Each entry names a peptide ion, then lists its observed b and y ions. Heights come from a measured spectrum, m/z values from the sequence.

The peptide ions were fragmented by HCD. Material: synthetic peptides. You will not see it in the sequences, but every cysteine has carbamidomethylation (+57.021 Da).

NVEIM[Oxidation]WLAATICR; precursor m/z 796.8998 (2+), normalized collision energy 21
175.119 <13> <y1>
214.119 <40> <b2>
335.150 <13> <y2>
343.161 <53> <b3>
448.234 <20> <y3>
456.245 <40> <b4>
549.281 <60> <y4>
603.281 <27> <b5>
620.318 <67> <y5>
625.823 <13> <y10^2>
690.344 <27> <y11^2>
691.356 <100> <y6>
739.878 <13> <y12^2>
789.360 <27> <b6>
804.440 <60> <y7>
902.444 <33> <b7>
973.481 <27> <b8>
990.519 <67> <y8>
1044.518 <27> <b9>
1137.554 <67> <y9>
1145.566 <13> <b10>
1250.638 <40> <y10>
1379.681 <13> <y11>

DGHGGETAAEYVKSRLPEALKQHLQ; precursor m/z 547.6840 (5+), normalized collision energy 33
147.076 <97> <y1>
260.160 <27> <y2>
310.115 <22> <b3>
327.628 <13> <b7^2>
363.146 <8> <b8^2>
367.136 <7> <b4>
397.219 <12> <y3>
398.665 <5> <b9^2>
419.251 <4> <y7^2>
424.158 <12> <b5>
516.639 <16> <y13^3>
525.278 <8> <y4>
549.662 <12> <y14^3>
553.200 <46> <b6>
604.016 <53> <y15^3>
647.030 <64> <y16^3>
653.373 <17> <y5>
654.248 <48> <b7>
670.709 <100> <y17^3>
694.388 <47> <y18^3>
710.407 <27> <y12^2>
725.285 <25> <b8>
728.071 <8> <y19^3>
766.457 <8> <y6>
774.454 <45> <y13^2>
796.322 <12> <b9>
823.989 <35> <y14^2>
905.520 <17> <y15^2>

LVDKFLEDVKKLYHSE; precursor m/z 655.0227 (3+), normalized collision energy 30
148.060 <16> <y1>
213.160 <40> <b2>
235.092 <42> <y2>
328.187 <14> <b3>
372.151 <27> <y3>
388.701 <5> <y6^2>
452.748 <17> <y7^2>
456.282 <7> <b4>
480.755 <3> <b8^2>
502.282 <73> <y8^2>
530.290 <2> <b9^2>
535.215 <14> <y4>
559.796 <11> <y9^2>
603.350 <15> <b5>
624.317 <10> <y10^2>
648.299 <22> <y5>
658.385 <7> <b11^2>
680.859 <22> <y11^2>
714.927 <5> <b12^2>
716.434 <8> <b6>
754.393 <48> <y12^2>
776.394 <40> <y6>
818.441 <25> <y13^2>
845.477 <7> <b7>
864.988 <15> <b14^2>
875.954 <100> <y14^2>
904.489 <13> <y7>
925.488 <17> <y15^2>
960.504 <32> <b8>
1003.557 <4> <y8>
1059.572 <7> <b9>
1118.584 <5> <y9>
1247.627 <6> <y10>
1360.711 <5> <y11>
1507.779 <2> <y12>

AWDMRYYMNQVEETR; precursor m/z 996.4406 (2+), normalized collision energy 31
175.119 <11> <y1>
258.124 <2> <b2>
276.167 <17> <y2>
373.151 <7> <b3>
405.209 <7> <y3>
534.252 <2> <y4>
633.320 <1> <y5>
660.292 <4> <b5>
680.284 <4> <b10^2>
744.849 <2> <y11^2>
761.379 <1> <y6>
810.369 <100> <y12^2>
867.882 <4> <y13^2>
875.422 <2> <y7>
986.419 <2> <b7>
1006.462 <5> <y8>
1117.459 <4> <b8>
1169.526 <8> <y9>
1231.502 <2> <b9>
1332.589 <7> <y10>
1359.561 <2> <b10>
1587.672 <2> <b12>
1716.714 <2> <b13>